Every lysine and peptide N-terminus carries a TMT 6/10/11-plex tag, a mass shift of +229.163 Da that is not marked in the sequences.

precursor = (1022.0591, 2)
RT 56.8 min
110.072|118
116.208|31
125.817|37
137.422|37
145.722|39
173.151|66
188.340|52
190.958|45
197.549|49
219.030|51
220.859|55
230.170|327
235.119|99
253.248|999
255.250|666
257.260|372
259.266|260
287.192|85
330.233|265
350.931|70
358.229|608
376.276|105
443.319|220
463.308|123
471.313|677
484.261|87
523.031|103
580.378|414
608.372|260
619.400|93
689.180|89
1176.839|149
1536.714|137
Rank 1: GALHPSSLDMWGVSK
P(correct): 99%
Mods: only the fixed ones; Elemental formula: C86[13C]8H149N21[15N]2O25S; Error: +0.6 ppm; Matched intensity: 49%; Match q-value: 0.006; Observed mass: 2042.104 Da
What each peak is: b3 at 471.31 | b2 at 358.23 | a4 at 580.38 | tag ion at 230.17 | a2 at 330.23 | b4 at 608.37 | a3 at 443.32 | y2 at 463.31 | imm H at 110.07 | y1 at 376.28 | y4 at 619.40 | b1 at 287.19

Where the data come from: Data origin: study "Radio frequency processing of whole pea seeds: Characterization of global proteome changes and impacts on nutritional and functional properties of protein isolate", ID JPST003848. Sample source (organism): Lathyrus oleraceus subsp. oleraceus. Sample conditions: material: seed protein isolate. Cleavage enzyme: trypsin. Instrument used: Q Exactive.